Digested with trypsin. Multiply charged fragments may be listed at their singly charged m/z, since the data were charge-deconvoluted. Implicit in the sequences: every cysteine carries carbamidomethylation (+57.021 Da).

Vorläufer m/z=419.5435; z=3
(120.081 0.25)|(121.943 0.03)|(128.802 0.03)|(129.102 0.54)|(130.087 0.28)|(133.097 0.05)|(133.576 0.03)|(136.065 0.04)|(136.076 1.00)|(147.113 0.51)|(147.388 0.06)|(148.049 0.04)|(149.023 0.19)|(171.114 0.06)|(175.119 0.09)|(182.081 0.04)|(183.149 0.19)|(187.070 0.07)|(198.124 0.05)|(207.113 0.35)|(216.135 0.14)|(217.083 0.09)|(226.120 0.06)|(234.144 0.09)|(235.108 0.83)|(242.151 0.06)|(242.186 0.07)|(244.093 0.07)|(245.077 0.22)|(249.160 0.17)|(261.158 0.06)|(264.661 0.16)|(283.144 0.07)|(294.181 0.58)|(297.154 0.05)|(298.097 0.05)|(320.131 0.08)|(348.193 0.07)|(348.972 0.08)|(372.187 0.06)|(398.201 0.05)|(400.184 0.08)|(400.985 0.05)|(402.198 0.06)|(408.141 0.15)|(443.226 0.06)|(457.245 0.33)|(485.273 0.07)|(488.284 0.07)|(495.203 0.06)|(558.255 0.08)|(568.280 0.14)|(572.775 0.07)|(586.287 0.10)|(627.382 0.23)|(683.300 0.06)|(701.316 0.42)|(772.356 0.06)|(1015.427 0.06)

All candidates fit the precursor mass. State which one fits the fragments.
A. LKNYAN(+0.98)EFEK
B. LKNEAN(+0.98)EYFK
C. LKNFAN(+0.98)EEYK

B: LKNEAN(+0.98)EYFK. Counting the matched b and y ions gives 3 for A, 8 for B and 4 for C.

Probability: 0.99
Assigned peaks: 136.076 imm. Y | 294.181 y2+ | 129.102 y1-H2O+ | 147.113 y1+ | 701.316 y5+ | 457.245 y3+ | 130.087 y1-NH3+ | 120.081 imm. F | 245.077 internal N(+0.98)E | 408.141 internal N(+0.98)EY | 568.280 y4-H2O+ | 586.287 y4+ | 217.083 internal N(+0.98)E-CO | 485.273 b4+ | 242.186 b2+ | 244.093 internal NE | 187.070 internal AN(+0.98) | 443.226 internal KNEA | 372.187 internal KNE | 683.300 y5-H2O+ | 772.356 y6+